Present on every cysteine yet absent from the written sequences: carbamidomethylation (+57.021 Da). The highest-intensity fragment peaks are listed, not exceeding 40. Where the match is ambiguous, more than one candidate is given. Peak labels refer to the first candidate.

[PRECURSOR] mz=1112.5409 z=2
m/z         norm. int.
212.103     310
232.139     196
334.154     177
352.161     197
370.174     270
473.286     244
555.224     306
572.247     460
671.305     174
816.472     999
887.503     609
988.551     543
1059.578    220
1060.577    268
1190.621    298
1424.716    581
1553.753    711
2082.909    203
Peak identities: y(2) at 232.139 | y(4) at 473.286 | y(7) at 816.472 | y(8) at 887.503 | y(9) at 988.551 | y(10) at 1059.578 | y(11) at 1190.621 | y(13) at 1424.716 | y(14) at 1553.753 | b(2) at 212.103 | b(4) at 370.174 | b(6) at 572.247 | b(7) at 671.305 | b(4)-H2O at 352.161 | b(6)-NH3 at 555.224 | y(10) isotope at 1060.577
ID: NPSAMAVESFMATAPFVQIGR, probability 90%
PTMs: none
Explained intensity: 94%
Taxon: Homo sapiens
Observed mass: 2223.067 Da
Stretches of unproven order: N1-P2, S3-A4, M5-A6, S9-F10, P15-V17, Q18-I19, G20-R21

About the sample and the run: The origin of the sample is Homo sapiens. The sample: strain: U2OS; material: cells. The digestion used trypsin. Instrument = Q Exactive.